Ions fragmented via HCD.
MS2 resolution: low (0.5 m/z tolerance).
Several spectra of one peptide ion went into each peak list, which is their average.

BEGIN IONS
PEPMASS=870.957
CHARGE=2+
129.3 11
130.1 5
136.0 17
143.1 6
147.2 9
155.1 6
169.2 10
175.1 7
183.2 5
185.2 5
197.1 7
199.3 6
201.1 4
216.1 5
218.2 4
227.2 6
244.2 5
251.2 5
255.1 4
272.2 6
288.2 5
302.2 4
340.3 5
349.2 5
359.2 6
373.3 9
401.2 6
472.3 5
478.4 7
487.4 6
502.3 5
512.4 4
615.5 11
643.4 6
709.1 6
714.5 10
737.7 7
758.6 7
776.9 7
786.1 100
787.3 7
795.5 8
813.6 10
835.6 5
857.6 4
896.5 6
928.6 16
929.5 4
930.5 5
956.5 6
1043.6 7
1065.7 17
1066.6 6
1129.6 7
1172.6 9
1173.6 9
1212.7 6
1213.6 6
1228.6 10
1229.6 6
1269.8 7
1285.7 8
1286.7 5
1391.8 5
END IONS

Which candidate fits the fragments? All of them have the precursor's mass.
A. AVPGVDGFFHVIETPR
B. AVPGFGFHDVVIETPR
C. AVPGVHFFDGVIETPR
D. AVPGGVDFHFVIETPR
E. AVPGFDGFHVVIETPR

B
Number of matched b and y ions: 10 for A, 16 for B, 10 for C, 10 for D and 14 for E.

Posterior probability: 99%
Fragment annotation: 175.1 -> y1 | 251.2 -> b3-NH3 | 272.2 -> y2 | 373.3 -> y3 | 472.3 -> b5 | 502.3 -> y4 | 512.4 -> b6-NH3 | 615.5 -> y5 | 709.1 -> y12 2+ | 714.5 -> y6 | 737.7 -> y13 2+ | 786.1 -> y14 2+ | 813.6 -> y7 | 835.6 -> y15 2+ | 928.6 -> y8 | 929.5 -> y8 isotope | 1065.7 -> y9 | 1066.6 -> y9 isotope | 1212.7 -> y10 | 1269.8 -> y11